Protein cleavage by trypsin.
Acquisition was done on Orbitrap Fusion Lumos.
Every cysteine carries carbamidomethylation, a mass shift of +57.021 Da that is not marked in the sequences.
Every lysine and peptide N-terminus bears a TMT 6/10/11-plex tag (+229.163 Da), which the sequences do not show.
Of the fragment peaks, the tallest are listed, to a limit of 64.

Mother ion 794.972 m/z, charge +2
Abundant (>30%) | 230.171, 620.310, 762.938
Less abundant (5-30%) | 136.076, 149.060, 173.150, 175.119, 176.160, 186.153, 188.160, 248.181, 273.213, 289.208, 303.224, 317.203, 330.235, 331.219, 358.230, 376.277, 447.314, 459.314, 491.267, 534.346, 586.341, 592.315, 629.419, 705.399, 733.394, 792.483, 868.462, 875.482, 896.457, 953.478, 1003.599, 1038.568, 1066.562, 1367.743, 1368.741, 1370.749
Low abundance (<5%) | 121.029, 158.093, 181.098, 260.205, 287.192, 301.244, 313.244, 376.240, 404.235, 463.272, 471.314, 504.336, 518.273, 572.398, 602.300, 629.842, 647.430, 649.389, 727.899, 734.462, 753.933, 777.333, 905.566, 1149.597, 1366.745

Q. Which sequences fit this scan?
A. QLDPTASISAK 0.99

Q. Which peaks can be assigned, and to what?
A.
tag ion 230.171
y_1 376.277
b_3 586.341
b_1 358.230
y_4-H2O 629.419
y_8 1003.599
y_3 534.346
b_8-NH3 1038.568
a_1 330.235
y_2 447.314
b_2 471.314
y_5 734.462
y_4 647.430

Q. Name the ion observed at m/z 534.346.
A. The peak at m/z 534.346 is the ion y_3, which here means the last 3 residues (SAK), charge 1+.

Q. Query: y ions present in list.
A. y1, y2, y3, y4, y5 and y8.

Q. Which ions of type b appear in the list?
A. b1, b2 and b3.

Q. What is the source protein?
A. Non-selective voltage-gated ion channel VDAC2 (Vdac2, Q60930), residues 238 to 248.